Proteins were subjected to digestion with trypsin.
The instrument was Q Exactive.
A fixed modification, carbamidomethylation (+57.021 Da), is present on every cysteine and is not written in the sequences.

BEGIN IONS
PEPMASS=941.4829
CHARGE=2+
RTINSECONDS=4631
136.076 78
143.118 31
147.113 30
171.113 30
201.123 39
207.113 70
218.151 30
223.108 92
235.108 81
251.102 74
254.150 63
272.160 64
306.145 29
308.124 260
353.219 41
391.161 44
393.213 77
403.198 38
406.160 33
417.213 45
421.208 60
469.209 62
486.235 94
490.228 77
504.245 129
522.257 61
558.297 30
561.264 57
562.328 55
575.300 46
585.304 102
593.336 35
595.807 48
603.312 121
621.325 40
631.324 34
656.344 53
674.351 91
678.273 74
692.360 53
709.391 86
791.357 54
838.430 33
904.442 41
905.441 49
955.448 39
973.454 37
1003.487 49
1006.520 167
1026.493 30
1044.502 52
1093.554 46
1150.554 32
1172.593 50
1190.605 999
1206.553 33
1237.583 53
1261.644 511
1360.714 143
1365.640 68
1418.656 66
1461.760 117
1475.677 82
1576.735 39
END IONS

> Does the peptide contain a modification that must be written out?
None to report.

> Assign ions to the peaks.
y12 at 1190.61, y13 at 1261.64, b3 at 308.12, y10 at 1006.52, y14 at 1360.71, b5-H2O at 504.25, b6-H2O at 603.31, y15 at 1461.76, a2 at 223.11, b7-H2O at 674.35, y7 at 709.39, imm Y at 136.08, a4 at 393.21, b2 at 251.10, int(GLT) at 272.16, int(GLT-H2O) at 254.15, b5 at 522.26, b4 at 421.21, b7 at 692.36, y12-H2O at 1172.59, y12++ at 595.81, y11 at 1093.55, b6 at 621.33, y2-NH3 at 201.12, b4-H2O at 403.20, y13++ at 631.32, y8 at 838.43, int(GL-CO) at 143.12, y1 at 147.11, y2 at 218.15, int(GL) at 171.11

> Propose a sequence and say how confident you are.
SYGLTVAPSPAEFGSTVAK (secure)
Looks chimeric with: FEELGASFSEAIGGQGER (2+, m/z 942.44): b3 at 406.16, y10 at 1003.49, y11 at 1150.55, y12 at 1237.58, y14 at 1365.64